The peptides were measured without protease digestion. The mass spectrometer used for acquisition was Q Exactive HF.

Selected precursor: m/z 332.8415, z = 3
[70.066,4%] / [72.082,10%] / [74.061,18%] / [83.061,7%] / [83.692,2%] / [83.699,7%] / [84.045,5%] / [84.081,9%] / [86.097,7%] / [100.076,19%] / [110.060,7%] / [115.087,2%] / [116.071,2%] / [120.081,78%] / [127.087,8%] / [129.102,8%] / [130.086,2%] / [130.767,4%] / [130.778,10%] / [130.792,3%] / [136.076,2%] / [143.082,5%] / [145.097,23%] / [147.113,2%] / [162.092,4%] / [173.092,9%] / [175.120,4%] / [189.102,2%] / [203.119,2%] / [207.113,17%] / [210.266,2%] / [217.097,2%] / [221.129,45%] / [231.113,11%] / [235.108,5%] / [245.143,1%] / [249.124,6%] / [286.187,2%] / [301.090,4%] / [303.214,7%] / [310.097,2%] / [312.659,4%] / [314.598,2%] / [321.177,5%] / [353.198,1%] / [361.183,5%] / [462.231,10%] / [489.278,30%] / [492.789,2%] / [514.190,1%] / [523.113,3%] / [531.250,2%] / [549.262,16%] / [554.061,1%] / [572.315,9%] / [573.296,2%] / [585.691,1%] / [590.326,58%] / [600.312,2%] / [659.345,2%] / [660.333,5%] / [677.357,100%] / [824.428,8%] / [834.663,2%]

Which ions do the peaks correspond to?
147.113 -> y1, 74.061 -> y1++, 303.214 -> y2, 489.278 -> y4, 245.143 -> y4++, 590.326 -> y5, 677.357 -> y6, 824.428 -> y7, 173.092 -> b2, 129.102 -> y1-H2O, 130.086 -> y1-NH3, 286.187 -> y2-NH3, 572.315 -> y5-H2O, 573.296 -> y5-NH3, 659.345 -> y6-H2O, 660.333 -> y6-NH3, 145.097 -> a2, 207.113 -> internal FS-CO, 217.097 -> internal FS-H2O, 221.129 -> internal TF-CO, 231.113 -> internal TF-H2O, 235.108 -> internal FS, 249.124 -> internal TF, 84.045 -> imm E-H2O, 84.081 -> imm K-NH3, 120.081 -> imm F

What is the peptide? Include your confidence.
ATFSTGERK - 0.99

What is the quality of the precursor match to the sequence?
The expected m/z is 332.8418, making the error -0.9 ppm.

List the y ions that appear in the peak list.
y1, y2, y4, y5, y6 and y7.

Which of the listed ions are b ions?
b2.

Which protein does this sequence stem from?
Exosome complex component RRP41 (EXOSC4, Q9NPD3), residues 79 to 87.